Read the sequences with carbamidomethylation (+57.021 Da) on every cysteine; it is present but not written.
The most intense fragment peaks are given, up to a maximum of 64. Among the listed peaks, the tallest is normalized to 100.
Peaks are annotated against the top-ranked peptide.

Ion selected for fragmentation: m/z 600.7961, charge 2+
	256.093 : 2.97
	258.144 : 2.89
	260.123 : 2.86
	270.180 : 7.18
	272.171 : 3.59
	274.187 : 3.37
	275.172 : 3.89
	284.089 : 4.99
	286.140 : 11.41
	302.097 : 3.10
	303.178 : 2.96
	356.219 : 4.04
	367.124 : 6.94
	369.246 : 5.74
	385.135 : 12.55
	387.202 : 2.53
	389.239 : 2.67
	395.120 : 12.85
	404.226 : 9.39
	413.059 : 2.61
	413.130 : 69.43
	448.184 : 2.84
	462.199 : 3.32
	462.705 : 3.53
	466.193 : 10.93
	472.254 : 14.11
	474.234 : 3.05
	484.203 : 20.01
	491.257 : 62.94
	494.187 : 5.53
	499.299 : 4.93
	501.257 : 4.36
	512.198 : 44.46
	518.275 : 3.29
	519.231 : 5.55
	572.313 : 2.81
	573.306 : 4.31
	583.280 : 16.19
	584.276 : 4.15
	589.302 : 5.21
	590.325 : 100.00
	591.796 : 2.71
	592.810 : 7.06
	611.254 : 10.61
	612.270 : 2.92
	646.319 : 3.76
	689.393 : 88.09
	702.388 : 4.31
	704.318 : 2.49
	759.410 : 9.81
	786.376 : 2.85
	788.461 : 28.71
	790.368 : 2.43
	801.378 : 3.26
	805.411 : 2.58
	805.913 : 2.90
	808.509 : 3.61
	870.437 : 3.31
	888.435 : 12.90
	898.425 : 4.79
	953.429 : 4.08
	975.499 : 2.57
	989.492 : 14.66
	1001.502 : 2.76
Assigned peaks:
303.178,y2+
404.226,y3+
491.257,y4+
590.325,y5+
689.393,y6+
788.461,y7+
284.089,b3+
413.130,b4+
512.198,b5+
898.425,b9+
387.202,y3-NH3+
474.234,y4-NH3+
572.313,y5-H2O+
573.306,y5-NH3+
395.120,b4-H2O+
494.187,b5-H2O+
256.093,a3+
385.135,a4+
484.203,a5+
591.796,precursor-H2O++
286.140,internal-GEV
302.097,internal-DGE
Leading candidate: [Gln->pyro-Glu]-QDGEVVVSTQR (confident)
Modifications: cyclisation to pyroglutamate on the N-terminus; Monoisotopic mass: 1199.5782 Da; Explained intensity: 69%; Order not shown by the fragments: Q1-G3, Q10-R11

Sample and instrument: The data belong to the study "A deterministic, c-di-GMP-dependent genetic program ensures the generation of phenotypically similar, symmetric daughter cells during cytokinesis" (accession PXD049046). The sample was taken from Myxococcus xanthus. Recorded for this sample: material: cells; treatment: biotin 100 µM and cephalexin 35 µg/ml; time: 4 h; medium: 1% CTT liquid medium; extract: streptavidin enrichment of biotinylated proteins, on-bead tryptic digest. enzyme=trypsin. Instrument and fragmentation method: Orbitrap Exploris 480, HCD.